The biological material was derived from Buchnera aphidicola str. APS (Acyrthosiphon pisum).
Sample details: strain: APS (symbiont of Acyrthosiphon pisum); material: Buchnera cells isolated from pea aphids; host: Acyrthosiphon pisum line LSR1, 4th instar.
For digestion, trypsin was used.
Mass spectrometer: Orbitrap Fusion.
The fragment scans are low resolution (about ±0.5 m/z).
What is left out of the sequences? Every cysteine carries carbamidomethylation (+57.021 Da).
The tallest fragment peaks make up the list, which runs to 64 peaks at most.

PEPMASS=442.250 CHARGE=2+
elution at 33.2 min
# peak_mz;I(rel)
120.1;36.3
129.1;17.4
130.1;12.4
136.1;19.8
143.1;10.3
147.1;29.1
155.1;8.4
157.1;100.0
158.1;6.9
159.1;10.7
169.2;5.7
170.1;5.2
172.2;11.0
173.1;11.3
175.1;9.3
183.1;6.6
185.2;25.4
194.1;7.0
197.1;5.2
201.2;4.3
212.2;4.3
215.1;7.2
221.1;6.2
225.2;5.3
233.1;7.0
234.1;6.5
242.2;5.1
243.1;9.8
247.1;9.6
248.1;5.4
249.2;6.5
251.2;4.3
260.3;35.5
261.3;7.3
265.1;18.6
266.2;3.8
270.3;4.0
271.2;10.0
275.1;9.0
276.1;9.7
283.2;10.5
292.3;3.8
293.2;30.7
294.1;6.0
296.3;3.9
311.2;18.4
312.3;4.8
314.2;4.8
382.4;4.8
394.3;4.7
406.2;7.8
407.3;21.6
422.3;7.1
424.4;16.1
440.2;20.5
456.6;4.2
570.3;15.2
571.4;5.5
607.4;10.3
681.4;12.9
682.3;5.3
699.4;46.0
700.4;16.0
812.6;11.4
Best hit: ALEYFLK - 0.99
Modified residues: none
Molecular formula: C44H66N8O11
Theoretical neutral mass: 882.4851 Da
Precursor neutral mass: 882.485 Da
Order taken from the database: none
Annotation: 147.1 (y1), 260.3 (y2), 407.3 (y3), 570.3 (y4), 699.4 (y5), 812.6 (y6), 185.2 (b2), 314.2 (b3), 129.1 (y1-H2O), 242.2 (y2-H2O), 243.1 (y2-NH3), 681.4 (y5-H2O), 296.3 (b3-H2O), 157.1 (a2), 120.1 (immonium F), 136.1 (immonium Y), 571.4 (y4 13C), 682.3 (y5-H2O 13C), 700.4 (y5 13C)